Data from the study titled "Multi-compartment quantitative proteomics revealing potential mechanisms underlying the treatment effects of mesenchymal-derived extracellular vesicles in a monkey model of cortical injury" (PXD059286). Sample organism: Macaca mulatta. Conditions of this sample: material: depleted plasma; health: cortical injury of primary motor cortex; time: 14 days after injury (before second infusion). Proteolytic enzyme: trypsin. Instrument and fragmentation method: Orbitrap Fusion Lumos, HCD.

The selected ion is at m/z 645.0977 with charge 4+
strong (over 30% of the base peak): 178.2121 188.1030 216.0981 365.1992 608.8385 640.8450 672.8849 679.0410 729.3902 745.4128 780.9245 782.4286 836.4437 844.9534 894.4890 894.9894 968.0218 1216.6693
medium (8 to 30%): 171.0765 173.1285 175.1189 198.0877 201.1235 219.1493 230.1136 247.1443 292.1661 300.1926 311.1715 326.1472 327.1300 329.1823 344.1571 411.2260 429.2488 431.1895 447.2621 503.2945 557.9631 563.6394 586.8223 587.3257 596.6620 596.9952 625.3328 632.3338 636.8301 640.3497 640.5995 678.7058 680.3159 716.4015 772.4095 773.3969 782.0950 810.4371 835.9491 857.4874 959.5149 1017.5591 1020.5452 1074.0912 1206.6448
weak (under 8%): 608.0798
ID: NTQSLVFVQTDKPVYKPEQTVR, probability 0.99
Molecular formula: C115H185N31O36
Theoretical neutral mass: 2576.3599 Da
Share of listed intensity explained: 83%
Cleavages seen: 16 of 21
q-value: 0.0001
Organism: Macaca mulatta
Order not fixed by the main ion series: N1-T2, T10-D11, P13-V14, Q19-V21
Fragment matches: 173.1285 SL-CO internal | 175.1189 y1 | 188.1030 a2 | 198.0877 b2-H2O | 201.1235 SL internal | 216.0981 b2 | 219.1493 VF-CO internal | 230.1136 TQ internal | 247.1443 VF internal | 292.1661 YK internal | 300.1926 SLV internal | 311.1715 QSL-H2O internal | 326.1472 b3-H2O | 327.1300 b3-NH3 | 329.1823 QSL internal | 344.1571 b3 | 365.1992 y6 2+ | 429.2488 y7 2+ | 431.1895 b4 | 447.2621 SLVF internal | 503.2945 y4 | 563.6394 y14 3+ | 596.6620 y15 3+ | 596.9952 y15 3+ isotope | 608.8385 y10 2+ | 625.3328 b6-H2O | 632.3338 y5 | 640.5995 prec-H2O 4+ | 640.8450 prec-NH3 4+ | 672.8849 y11 2+ | 678.7058 y17 3+ | 679.0410 y17 3+ isotope | 716.4015 y18 3+ | 729.3902 y6 | 745.4128 y19 3+ | 780.9245 y13 2+ | 835.9491 y14-H2O 2+ | 836.4437 y14-NH3 2+ | 844.9534 y14 2+ | 857.4874 y7 | 894.4890 y15 2+ | 894.9894 y15 2+ isotope | 959.5149 y16-NH3 2+ | 968.0218 y16 2+ | 1017.5591 y17 2+ | 1020.5452 y8 | 1074.0912 y18 2+ | 1216.6693 y10